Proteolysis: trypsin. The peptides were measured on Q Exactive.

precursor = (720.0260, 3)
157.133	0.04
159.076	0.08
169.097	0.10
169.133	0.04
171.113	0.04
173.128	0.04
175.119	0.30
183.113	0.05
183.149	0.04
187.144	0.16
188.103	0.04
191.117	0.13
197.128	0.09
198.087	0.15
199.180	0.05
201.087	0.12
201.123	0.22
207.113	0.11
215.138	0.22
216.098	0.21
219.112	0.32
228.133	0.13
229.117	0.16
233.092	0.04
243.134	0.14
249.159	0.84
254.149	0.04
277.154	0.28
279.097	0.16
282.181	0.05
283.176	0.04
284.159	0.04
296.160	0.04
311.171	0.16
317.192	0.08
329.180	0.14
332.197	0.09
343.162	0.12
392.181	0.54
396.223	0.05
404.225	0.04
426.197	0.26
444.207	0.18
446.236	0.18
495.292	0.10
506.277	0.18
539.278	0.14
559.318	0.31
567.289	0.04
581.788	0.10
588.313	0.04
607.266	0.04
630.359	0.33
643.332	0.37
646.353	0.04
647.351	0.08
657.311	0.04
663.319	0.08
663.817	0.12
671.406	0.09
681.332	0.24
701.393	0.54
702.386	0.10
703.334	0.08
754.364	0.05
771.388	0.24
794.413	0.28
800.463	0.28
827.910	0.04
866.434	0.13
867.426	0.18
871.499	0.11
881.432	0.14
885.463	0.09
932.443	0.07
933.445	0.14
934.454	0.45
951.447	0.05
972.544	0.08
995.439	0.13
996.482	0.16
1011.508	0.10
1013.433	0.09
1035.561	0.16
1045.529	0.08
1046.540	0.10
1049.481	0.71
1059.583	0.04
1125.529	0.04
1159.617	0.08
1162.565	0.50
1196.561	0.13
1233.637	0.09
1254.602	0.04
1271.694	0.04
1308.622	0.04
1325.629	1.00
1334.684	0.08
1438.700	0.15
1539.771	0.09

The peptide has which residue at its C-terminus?
Arginine, i.e. R.

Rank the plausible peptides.
IYDLNTIYIDYQHLSMR
Estimated confidence: confident, 99%

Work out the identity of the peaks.
y1 175.119 | y4 506.277 | y5 643.332 | y6 771.388 | y7 934.454 | y8 1049.481 | y9 1162.565 | y9(2+) 581.788 | y10 1325.629 | y10(2+) 663.319 | y11 1438.700 | y12 1539.771 | b2 277.154 | b3 392.181 | y6-NH3 754.364 | b6-NH3 703.334 | a2 249.159 | LNT-H2O internal 311.171 | LNT internal 329.180 | DLN internal 343.162 | DLNT internal 444.207 | y10(2+) iso1 663.817